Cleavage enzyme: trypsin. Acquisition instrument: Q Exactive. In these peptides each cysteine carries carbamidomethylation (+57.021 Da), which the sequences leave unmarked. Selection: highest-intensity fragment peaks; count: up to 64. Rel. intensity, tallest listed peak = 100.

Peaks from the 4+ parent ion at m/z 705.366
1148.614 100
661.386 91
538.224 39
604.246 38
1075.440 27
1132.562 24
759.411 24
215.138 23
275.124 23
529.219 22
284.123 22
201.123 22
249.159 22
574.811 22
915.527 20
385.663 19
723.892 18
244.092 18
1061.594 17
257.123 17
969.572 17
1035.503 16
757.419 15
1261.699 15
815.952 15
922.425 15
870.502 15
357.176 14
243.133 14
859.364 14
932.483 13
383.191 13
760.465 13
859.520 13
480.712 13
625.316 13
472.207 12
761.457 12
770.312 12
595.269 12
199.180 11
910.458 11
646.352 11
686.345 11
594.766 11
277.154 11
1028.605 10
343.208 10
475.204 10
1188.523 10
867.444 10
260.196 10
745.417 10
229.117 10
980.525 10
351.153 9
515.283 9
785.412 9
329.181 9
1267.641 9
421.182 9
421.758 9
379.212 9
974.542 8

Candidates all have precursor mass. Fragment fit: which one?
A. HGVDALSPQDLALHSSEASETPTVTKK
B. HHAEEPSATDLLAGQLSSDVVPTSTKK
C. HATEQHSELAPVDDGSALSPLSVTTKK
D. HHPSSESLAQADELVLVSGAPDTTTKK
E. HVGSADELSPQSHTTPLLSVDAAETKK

B
Series b and y, matched ions: 1 for A, 20 for B, 0 for C, 1 for D and 2 for E.

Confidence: probable
Assignments: 661.386 is y6+ | 859.520 is y8+ | 974.542 is y9+ | 1148.614 is y11+ | 574.811 is y11++ | 1261.699 is y12+ | 723.892 is y14++ | 759.411 is y15++ | 815.952 is y16++ | 980.525 is y19++ | 275.124 is b2+ | 475.204 is b4+ | 604.246 is b5+ | 351.153 is b6++ | 859.364 is b8+ | 480.712 is b9++ | 1075.440 is b10+ | 538.224 is b10++ | 1188.523 is b11+ | 594.766 is b11++ | 770.312 is b7-H2O+ | 385.663 is b7-H2O++ | 421.182 is b8-H2O++ | 529.219 is b10-H2O++ | 201.123 is internal-LS | 229.117 is internal-DL | 257.123 is internal-AGQ | 329.181 is internal-QLS | 357.176 is internal-PSAT | 515.283 is internal-PTSTK | 595.269 is b11++ isotope